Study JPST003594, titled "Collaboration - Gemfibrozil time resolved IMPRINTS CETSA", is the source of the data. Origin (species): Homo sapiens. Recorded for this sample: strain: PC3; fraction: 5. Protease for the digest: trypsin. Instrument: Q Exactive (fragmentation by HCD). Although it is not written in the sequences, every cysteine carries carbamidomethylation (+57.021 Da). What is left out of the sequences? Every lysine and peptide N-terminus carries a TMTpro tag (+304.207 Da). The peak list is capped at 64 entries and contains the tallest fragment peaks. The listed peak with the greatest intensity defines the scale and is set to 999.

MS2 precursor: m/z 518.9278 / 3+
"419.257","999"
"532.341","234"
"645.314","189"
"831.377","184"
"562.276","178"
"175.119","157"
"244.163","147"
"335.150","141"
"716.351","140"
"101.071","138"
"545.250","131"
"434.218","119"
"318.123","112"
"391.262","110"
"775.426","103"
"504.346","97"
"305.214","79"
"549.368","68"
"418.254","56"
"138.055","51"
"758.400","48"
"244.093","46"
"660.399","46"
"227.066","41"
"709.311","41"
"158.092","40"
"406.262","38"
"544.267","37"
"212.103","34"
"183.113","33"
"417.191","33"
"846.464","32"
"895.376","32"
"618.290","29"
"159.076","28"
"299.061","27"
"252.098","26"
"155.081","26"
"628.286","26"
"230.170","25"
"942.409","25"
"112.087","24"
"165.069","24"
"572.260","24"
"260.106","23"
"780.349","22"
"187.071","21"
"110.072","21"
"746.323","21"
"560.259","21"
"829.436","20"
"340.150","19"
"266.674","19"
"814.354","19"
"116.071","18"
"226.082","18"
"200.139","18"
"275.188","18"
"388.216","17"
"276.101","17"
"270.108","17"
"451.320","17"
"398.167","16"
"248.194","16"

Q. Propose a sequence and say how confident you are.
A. NLQDAM(ox)QVCR
Posterior probability: 99%

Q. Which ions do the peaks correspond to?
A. y1 (175.119), y2 (335.150), y3 (434.218), y4 (562.276), y5 (709.311), y6 (780.349), y7 (895.376), b1 (419.257), b2 (532.341), b3 (660.399), b4 (775.426), b5 (846.464), y1-NH3 (158.092), y2-NH3 (318.123), y3-NH3 (417.191), y4-H2O (544.267), y4-NH3 (545.250), y5-CH4SO (645.314), y6-CH4SO (716.351), y7-CH4SO (831.377), b4-NH3 (758.400), b5-NH3 (829.436), a1 (391.262), a2 (504.346), int. DA-CO (159.076), int. DA (187.071), int. QD (244.093), int. VC (260.106), int. M(ox)Q (276.101), immonium Q (101.071), immonium R-NH3 (112.087), cleaved tag (305.214)

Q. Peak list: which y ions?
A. y1, y2, y3, y4, y5, y6 and y7.